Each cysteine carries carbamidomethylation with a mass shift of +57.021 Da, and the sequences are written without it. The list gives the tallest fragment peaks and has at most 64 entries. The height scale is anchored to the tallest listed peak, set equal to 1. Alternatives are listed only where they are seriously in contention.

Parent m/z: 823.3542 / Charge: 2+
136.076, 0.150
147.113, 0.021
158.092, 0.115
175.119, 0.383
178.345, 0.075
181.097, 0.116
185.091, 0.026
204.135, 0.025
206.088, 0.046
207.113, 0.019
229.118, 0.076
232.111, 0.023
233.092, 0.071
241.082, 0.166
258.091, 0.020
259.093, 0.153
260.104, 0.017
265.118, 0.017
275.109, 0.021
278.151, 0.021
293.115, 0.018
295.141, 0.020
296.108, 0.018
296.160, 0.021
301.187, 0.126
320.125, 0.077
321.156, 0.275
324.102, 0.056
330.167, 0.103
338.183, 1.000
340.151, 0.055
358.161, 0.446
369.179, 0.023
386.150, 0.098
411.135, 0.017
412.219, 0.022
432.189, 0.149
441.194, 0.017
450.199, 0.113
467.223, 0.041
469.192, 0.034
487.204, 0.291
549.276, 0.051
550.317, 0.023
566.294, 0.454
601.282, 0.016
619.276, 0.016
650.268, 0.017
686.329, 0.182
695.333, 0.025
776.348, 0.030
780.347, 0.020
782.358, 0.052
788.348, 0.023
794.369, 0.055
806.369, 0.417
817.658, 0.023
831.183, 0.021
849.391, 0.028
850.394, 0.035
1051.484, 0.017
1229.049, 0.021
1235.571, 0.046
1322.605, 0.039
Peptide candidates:
1) YCSPSTTYPCQPGK: probable, 90%
Modifications: only the fixed ones
Elemental formula: C70H104N18O24S2
Precursor error: +1.6 ppm
Intensity explained: 12%
Bonds covered: 8 of 13
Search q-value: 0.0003
Measured neutral mass: 1644.694 Da
Order not shown by the fragments: Y1-C2, P4-S5, P9-Q11
Ions assigned: 136.076 (Y immonium), 147.113 (y1), 204.135 (y2), 296.108 (a2), 301.187 (y3), 324.102 (b2), 411.135 (b3), 412.219 (y4-17), 686.329 (y6), 849.391 (y7), 1051.484 (y9), 1235.571 (y11), 1322.605 (y12)

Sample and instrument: In terms of species, the sample is from Arabidopsis thaliana. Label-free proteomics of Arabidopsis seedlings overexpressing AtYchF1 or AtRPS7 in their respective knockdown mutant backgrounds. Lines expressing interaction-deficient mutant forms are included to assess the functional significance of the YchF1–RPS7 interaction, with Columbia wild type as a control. Total protein from 11-day-old whole seedlings, chloroform-methanol precipitation, urea lysis, DTT/iodoacetamide, overnight tryptic digestion, C18 desalting; label-free LC-MS/MS on an Orbitrap Fusion Lumos. The sample: material: whole seedlings; time: 11 days old. Protein digestion was performed with trypsin. Instrument = Orbitrap Fusion Lumos; fragmentation = HCD.